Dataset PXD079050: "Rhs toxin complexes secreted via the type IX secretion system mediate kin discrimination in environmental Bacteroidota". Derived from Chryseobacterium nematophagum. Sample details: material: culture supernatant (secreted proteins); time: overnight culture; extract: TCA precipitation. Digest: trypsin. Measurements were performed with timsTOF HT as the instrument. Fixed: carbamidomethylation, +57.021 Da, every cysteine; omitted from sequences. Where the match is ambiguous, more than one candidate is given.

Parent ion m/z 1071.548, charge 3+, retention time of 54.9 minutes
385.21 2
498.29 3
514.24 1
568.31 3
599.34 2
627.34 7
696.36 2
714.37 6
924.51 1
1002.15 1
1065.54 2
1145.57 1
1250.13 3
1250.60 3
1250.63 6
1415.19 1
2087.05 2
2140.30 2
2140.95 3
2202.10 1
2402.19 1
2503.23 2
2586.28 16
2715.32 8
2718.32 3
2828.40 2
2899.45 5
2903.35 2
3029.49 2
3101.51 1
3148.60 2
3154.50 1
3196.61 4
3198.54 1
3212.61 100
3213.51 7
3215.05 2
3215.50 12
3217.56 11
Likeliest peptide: LAEALESPISDVDGM[+15.9949]VIAAHSDTGM[+15.9949]LPLLSK
Posterior probability: 0.90
Modified residues: oxidation on M15 and oxidation on M25
Matched intensity: 72%
Bonds covered: 9 of 30
Species: Chryseobacterium nematophagum
Measured neutral mass: 3211.622 Da
Identified fragments:
3212.61  precursor
2586.28  y25
2715.32  y26
627.34  b6
714.37  b7
1250.63  y24²⁺ isotope
2899.45  y28
1250.13  y24²⁺
498.29  b5
696.36  b7-H2O
1065.54  precursor-H2O³⁺
2828.40  y27
599.34  a6
2087.05  y20
385.21  b4
2402.19  y23
2202.10  y21
924.51  b9